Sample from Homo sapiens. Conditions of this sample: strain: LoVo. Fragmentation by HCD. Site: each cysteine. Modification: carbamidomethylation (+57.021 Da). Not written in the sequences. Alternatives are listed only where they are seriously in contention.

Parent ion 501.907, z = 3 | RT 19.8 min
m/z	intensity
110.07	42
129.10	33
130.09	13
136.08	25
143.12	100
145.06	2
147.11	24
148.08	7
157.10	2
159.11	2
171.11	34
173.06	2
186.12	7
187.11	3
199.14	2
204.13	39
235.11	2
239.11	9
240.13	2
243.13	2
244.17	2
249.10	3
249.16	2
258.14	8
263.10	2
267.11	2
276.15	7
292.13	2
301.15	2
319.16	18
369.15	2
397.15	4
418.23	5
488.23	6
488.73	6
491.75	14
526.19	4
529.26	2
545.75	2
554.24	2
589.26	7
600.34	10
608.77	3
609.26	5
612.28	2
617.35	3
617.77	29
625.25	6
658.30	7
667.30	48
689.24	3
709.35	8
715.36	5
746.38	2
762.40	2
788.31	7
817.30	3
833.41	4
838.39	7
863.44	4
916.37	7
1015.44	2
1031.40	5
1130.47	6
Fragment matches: 143.12 [a(2)], 667.30 [y(12)(2+)], 110.07 [imm(H)], 204.13 [y(2)], 171.11 [b(2)], 129.10 [y(1)-18], 617.77 [y(11)(2+)], 136.08 [imm(Y)], 147.11 [y(1)], 319.16 [y(3)], 130.09 [y(1)-17], 239.11 [HE-28 internal], 709.35 [y(6)], 838.39 [y(7)], 589.26 [y(10)(2+)], 658.30 [y(12)-18(2+)], 186.12 [y(2)-18], 488.73 [y(8)(2+)+i], 488.23 [y(8)(2+)], 418.23 [y(4)], 609.26 [y(11)-17(2+)], 397.15 [GSDH internal], 608.77 [y(11)-18(2+)], 249.10 [HE-18 internal], 187.11 [y(2)-17], 157.10 [VG internal], 545.75 [y(9)(2+)], 145.06 [GS internal], 173.06 [N[+0.9840]G internal], 301.15 [y(3)-18], 529.26 [b(6)], 292.13 [YQ internal], 199.14 [VV internal], 267.11 [HE internal]
Putative IDs:
1. AVVGSDHEYQVN[+0.9840]GK (confidence 99%)
Modified residues: deamidation on N12
Chemical formula: C64H98N18O24
Intensity explained: 80%
Bond coverage: 11 of 13
Protein: Septin-9 (SEPTIN9, Q9UHD8)
Residues: 498-511
Species: Homo sapiens
Measured neutral mass: 1502.699 Da